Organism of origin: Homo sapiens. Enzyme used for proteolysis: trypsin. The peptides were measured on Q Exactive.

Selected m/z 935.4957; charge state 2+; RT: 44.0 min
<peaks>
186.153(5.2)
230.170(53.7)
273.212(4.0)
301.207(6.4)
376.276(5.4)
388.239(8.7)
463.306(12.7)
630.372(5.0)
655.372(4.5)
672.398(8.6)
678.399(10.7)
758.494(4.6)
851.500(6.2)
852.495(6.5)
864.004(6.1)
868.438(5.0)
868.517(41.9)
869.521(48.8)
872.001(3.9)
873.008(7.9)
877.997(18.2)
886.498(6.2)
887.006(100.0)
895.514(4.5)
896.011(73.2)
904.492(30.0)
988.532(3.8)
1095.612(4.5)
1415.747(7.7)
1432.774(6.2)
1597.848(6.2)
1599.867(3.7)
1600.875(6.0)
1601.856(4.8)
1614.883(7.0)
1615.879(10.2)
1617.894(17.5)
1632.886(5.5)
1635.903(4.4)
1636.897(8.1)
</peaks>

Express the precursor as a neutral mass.
The m/z less the proton mass (1.00728), all multiplied by 2, is 1868.977 Da.

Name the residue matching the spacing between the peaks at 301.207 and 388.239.
The peaks are 87.032 apart, matching serine (S) with residue mass 87.032.

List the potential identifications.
{"(tmt)-ASAGRLT(ph)PESQSK(tmt)": "near certain, 99%"}

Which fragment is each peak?
230.170 (cleaved tag) | 273.212 (a1) | 301.207 (b1) | 376.276 (y1) | 388.239 (b2) | 463.306 (y2) | 655.372 (b5-NH3) | 672.398 (b5) | 678.399 (y4) | 868.517 (b7-H3PO4) | 886.498 (precursor-H3PO4++) | 904.492 (y6)

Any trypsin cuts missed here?
missed=1; after R5.